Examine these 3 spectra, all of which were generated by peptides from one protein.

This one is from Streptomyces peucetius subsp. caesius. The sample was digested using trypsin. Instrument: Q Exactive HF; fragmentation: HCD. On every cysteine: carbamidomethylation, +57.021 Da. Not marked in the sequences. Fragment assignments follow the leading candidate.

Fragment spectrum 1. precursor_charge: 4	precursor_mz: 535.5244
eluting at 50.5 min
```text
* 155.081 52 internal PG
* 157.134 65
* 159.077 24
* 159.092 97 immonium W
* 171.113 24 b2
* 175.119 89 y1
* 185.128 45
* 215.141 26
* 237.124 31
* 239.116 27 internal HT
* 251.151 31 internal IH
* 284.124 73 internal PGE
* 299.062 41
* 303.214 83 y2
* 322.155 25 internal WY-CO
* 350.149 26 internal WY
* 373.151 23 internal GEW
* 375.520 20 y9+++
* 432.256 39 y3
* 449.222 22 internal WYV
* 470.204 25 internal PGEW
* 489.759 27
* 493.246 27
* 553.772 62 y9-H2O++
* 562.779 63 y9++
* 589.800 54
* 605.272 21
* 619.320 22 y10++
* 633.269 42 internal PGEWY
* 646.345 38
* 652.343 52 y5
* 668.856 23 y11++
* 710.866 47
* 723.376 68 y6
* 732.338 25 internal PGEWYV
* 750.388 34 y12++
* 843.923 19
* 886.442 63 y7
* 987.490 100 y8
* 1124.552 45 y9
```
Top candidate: GLPGEWYVIHTYAGYEKR
ID confidence: 99%

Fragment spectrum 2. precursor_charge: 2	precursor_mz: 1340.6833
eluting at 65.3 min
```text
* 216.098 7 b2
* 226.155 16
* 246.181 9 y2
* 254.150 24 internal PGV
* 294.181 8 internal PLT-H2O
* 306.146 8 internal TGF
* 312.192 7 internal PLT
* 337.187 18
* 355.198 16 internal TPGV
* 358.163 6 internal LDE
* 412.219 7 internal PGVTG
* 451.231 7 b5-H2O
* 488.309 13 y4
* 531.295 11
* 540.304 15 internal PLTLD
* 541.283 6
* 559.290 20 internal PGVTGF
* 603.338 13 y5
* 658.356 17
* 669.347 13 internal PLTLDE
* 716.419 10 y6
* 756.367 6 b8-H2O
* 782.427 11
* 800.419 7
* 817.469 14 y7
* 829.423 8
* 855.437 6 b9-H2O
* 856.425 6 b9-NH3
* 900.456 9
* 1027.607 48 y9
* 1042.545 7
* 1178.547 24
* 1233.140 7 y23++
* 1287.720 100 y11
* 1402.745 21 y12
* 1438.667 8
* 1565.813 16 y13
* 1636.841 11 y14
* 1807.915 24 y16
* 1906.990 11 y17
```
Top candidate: NTPGVTGFVGNAYDPYPLTLDEIVK
ID confidence: 99%

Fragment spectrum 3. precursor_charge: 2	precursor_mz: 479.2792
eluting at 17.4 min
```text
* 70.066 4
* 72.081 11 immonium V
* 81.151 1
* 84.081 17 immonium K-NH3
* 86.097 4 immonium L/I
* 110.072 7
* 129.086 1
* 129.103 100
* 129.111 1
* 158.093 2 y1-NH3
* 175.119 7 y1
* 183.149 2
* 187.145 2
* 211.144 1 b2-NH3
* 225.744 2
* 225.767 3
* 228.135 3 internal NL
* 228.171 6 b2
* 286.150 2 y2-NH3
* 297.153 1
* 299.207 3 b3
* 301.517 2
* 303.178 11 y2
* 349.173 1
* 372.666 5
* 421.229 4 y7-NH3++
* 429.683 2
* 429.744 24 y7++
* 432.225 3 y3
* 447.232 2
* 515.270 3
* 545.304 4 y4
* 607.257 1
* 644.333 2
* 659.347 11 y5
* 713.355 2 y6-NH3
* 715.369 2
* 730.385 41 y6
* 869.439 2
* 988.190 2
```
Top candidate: VKANLEQR
ID confidence: 99%

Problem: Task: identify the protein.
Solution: Transcription termination/antitermination protein NusG (nusG, A0ABY6IDK1).

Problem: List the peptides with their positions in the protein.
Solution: GLPGEWYVIHTYAGYEKR (99-116), VKANLEQR (117-124), NTPGVTGFVGNAYDPYPLTLDEIVK (180-204).

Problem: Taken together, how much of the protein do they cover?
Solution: Of 291 residues, they cover 51 (18%).